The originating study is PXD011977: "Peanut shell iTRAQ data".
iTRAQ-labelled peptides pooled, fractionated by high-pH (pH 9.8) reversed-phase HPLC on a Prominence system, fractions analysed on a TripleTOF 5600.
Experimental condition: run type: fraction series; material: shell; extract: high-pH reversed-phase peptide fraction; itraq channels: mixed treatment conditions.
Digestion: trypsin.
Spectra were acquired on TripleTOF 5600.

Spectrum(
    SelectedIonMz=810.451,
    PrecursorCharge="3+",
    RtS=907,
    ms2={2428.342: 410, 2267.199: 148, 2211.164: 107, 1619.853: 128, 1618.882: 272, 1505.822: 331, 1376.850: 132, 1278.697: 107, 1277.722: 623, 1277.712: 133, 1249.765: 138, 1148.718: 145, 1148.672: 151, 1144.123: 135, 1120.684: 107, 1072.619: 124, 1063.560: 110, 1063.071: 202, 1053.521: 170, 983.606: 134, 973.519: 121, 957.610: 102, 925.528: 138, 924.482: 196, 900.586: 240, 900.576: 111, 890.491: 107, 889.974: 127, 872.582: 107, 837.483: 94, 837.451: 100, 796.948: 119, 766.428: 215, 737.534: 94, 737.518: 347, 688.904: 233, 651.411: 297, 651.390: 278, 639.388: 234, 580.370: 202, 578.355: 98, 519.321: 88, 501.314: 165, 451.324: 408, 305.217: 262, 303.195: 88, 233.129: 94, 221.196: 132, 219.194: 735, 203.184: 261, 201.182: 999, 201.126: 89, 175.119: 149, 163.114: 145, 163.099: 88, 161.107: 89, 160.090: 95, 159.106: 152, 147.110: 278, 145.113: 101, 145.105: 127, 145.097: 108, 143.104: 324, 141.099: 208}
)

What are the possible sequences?
  [iTRAQ8plex]-K[iTRAQ8plex]YTFEVESADAEK[iTRAQ8plex] | confident, 99%

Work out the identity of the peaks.
b5 (1277.72), y1 (451.32), b1 (737.52), b7 (1505.82), y3 (651.39), b6++ (688.90), y4 (766.43), y2 (580.37), y6 (924.48), y7 (1053.52), b3++ (501.31), b4 (1148.67), b3-H2O (983.61), b10++ (889.97), b8++ (796.95), b2 (900.58), a2 (872.58), y5 (837.45)